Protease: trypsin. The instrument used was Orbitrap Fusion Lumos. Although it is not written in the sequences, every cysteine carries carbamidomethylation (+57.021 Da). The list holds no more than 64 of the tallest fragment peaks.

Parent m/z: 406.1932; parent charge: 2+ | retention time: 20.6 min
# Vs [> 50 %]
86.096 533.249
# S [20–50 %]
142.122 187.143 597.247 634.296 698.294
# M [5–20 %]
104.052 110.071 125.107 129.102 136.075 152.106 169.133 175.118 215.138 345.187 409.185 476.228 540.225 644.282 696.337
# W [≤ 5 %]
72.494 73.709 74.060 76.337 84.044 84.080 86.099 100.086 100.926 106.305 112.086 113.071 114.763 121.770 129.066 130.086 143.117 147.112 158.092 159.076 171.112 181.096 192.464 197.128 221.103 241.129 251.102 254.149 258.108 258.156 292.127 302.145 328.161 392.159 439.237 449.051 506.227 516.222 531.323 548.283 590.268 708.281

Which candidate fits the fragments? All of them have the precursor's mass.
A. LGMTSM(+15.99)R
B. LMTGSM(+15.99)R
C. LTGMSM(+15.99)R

Option C. How many b and y ions match? 4 for A, 3 for B and 6 for C.

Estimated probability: 98%
Marked peaks: 175.118 y_1+ | 409.185 y_3+ | 540.225 y_4+ | 597.247 y_5+ | 698.294 y_6+ | 215.138 b_2+ | 158.092 y_1-NH3+ | 258.156 y_2-CH4SO+ | 345.187 y_3-CH4SO+ | 392.159 y_3-NH3+ | 476.228 y_4-CH4SO+ | 533.249 y_5-CH4SO+ | 634.296 y_6-CH4SO+ | 197.128 b_2-H2O+ | 254.149 b_3-H2O+ | 187.143 a_2+ | 159.076 internal-TG | 74.060 imm T | 86.096 imm L/I | 104.052 imm M | 112.086 imm R-NH3